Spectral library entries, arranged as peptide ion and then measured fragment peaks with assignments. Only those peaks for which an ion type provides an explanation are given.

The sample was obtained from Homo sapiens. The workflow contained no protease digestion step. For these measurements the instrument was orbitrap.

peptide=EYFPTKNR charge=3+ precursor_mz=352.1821
```text
(120.0811 96) [F immonium];
(136.0760 40) [Y immonium];
(157.1087 1) [y1-H2O];
(158.0929 2) [y1-NH3];
(171.1132 9) [PT-CO internal];
(175.1194 18) [y1];
(199.1083 4) [PT internal];
(217.1342 2) [FP-CO internal];
(230.1501 2) [TK internal];
(245.1291 1) [FP internal];
(265.1188 5) [a2];
(272.1361 4) [y2-NH3];
(275.1031 1) [b2-H2O];
(289.1625 9) [y2];
(299.1778 2) [y5-H2O²⁺];
(400.2308 3) [y3-NH3];
(417.2577 28) [y3];
(500.2950 7) [y4-H2O];
(501.2774 5) [y4-NH3];
(518.3055 86) [y4];
(597.3472 1) [y5-H2O];
(598.3315 6) [y5-NH3];
(615.3587 100) [y5];
(744.4155 1) [y6-H2O];
(762.4280 10) [y6]
```
Match probability: 0.99

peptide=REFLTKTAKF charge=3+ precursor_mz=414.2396
```text
(120.0812 100) [F immonium];
(166.0868 20) [y1];
(173.0917 3) [TA internal];
(183.1133 3) [y3²⁺];
(200.1400 9) [AK internal];
(212.1399 3) [TK-H2O internal];
(230.1507 5) [TK internal];
(258.1573 2) [a2];
(269.1254 4) [b2-NH3];
(277.1562 2) [y2-NH3];
(283.1779 3) [KTA-H2O internal];
(286.1520 20) [b2];
(294.1823 11) [y2];
(301.1891 3) [KTA internal];
(365.2193 4) [y3];
(405.2259 21) [a3];
(429.2832 3) [KTAK internal];
(433.2208 36) [b3];
(466.2672 8) [y4];
(518.3101 25) [a4];
(546.3049 17) [b4];
(594.3651 4) [y5];
(619.3583 11) [a5];
(629.3428 6) [b5-H2O];
(647.3549 9) [b5];
(695.4131 3) [y6];
(758.4216 2) [b6-NH3];
(775.4497 11) [b6];
(858.4832 7) [b7-H2O];
(919.5400 9) [a8];
(929.5210 2) [b8-H2O];
(947.5330 8) [b8];
(1075.6272 5) [b9]
```
Match probability: 0.99

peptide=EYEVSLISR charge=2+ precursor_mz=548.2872
```text
(136.0760 74) [Y immonium];
(173.1288 9) [SL-CO internal];
(175.1194 25) [y1];
(183.1131 12) [SL-H2O internal];
(201.1239 20) [SL internal];
(229.1184 6) [EV internal];
(245.1247 11) [y2-NH3];
(262.1516 15) [y2];
(265.1190 59) [a2];
(275.1034 19) [b2-H2O];
(282.1811 4) [VSL-H2O internal];
(293.1140 12) [b2];
(298.1400 5) [EVS-H2O internal];
(300.1928 3) [VSL internal];
(316.1518 4) [EVS internal];
(358.2102 6) [y3-NH3];
(375.2358 21) [y3];
(404.1453 12) [b3-H2O];
(488.3204 17) [y4];
(557.3439 5) [y5-H2O];
(575.3525 100) [y5];
(656.4124 4) [y6-H2O];
(674.4216 58) [y6];
(785.4542 15) [y7-H2O];
(803.4645 66) [y7];
(966.5294 4) [y8]
```
Match probability: 0.99

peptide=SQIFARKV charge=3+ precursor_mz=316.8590
```text
(120.0811 47) [F immonium];
(216.0985 6) [b2];
(246.1817 3) [y2];
(356.2414 7) [ARK internal];
(367.2407 2) [y6²⁺];
(375.2144 4) [FAR internal];
(385.2552 3) [y3-NH3];
(402.2833 6) [y3];
(456.2939 6) [y4-NH3];
(473.3204 41) [y4];
(503.3105 10) [FARK internal];
(603.3622 7) [y5-NH3];
(620.3891 100) [y5];
(844.5084 10) [y7-NH3]
```
Match probability: 0.99